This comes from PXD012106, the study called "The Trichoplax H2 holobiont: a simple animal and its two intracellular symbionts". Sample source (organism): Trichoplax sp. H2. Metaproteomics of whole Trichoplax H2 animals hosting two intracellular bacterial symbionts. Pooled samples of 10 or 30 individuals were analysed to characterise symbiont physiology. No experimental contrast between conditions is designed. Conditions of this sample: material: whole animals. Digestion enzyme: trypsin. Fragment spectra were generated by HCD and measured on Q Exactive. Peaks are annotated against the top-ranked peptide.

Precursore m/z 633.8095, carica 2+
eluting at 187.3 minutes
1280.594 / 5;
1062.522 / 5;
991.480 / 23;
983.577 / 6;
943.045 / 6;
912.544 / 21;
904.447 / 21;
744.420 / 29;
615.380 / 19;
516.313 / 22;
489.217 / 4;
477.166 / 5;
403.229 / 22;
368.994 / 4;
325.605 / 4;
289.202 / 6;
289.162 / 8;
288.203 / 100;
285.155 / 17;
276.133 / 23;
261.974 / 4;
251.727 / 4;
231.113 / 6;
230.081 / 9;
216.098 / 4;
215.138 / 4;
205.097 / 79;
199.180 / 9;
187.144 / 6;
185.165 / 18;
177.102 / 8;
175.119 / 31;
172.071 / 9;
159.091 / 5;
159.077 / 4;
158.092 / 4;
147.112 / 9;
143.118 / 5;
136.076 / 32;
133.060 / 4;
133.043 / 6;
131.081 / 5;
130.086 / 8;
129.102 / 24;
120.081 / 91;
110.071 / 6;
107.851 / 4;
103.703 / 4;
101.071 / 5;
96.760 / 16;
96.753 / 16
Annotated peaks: 120.081 imm. F; 131.081 internal AS-CO; 133.043 imm. C(cam); 158.092 y1-NH3; 159.077 internal AS; 175.119 y1; 177.102 a2; 205.097 b2; 216.098 internal GAS; 276.133 b3; 288.203 y2; 403.229 y3; 516.313 y4; 615.380 y5; 744.420 y6; 904.447 y7; 991.480 y8; 1062.522 y9
Candidate: FGASC(+57.02)EVIDLR
Confidence: very strong
Modified residues: carbamidomethylation on C5; Formula: C54H87N15O18S; Calculated mass: 1265.6074 Da; Error: -2.3 ppm; Share of listed intensity explained: 63%; Bonds covered: 9 of 10; Source protein: 2-oxoisovalerate dehydrogenase subunit beta, mitochondrial (TRIADDRAFT_25751, B3RY61); Residues: 230-240; Residues whose order the peaks leave open: F1-G2